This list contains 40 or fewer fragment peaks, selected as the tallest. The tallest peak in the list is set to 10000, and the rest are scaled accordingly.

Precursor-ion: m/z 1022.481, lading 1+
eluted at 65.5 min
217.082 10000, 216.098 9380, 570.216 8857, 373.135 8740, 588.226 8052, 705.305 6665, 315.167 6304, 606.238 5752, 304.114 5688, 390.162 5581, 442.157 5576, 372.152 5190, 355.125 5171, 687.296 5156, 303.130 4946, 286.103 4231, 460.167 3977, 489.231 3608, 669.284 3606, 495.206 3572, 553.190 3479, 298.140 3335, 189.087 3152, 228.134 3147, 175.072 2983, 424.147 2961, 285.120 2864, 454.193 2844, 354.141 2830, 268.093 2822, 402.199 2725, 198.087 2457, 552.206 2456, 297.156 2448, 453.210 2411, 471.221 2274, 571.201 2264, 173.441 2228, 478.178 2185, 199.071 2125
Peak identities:
- 217.082: b2
- 304.114: b3
- 478.178: b5
- 606.238: b6
- 705.305: b7
- 373.135: b4-H2O
- 460.167: b5-H2O
- 588.226: b6-H2O
- 687.296: b7-H2O
- 189.087: a2
- 285.120: int. SSQ-H2O
- 297.156: int. SQV-H2O
- 303.130: int. SSQ
- 315.167: int. SQV
- 390.162: int. SSSQ
- 402.199: int. SSQV
Proposed peptide: SESSSQVLW
Estimated confidence: firm
Mods: none | Chemical formula: C44H67N11O17 | Bond coverage: 5 of 8 | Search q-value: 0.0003 | Protein: Voltage-gated monoatomic cation channel TMEM109 (TMEM109, Q9BVC6) | Organism: Homo sapiens | Residues whose order the peaks leave open: S1-E2, L8-W9

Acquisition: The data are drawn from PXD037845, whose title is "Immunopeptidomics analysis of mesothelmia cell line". Sample origin: Homo sapiens. Prep note: protease digestion skipped. Data acquired on Orbitrap Fusion.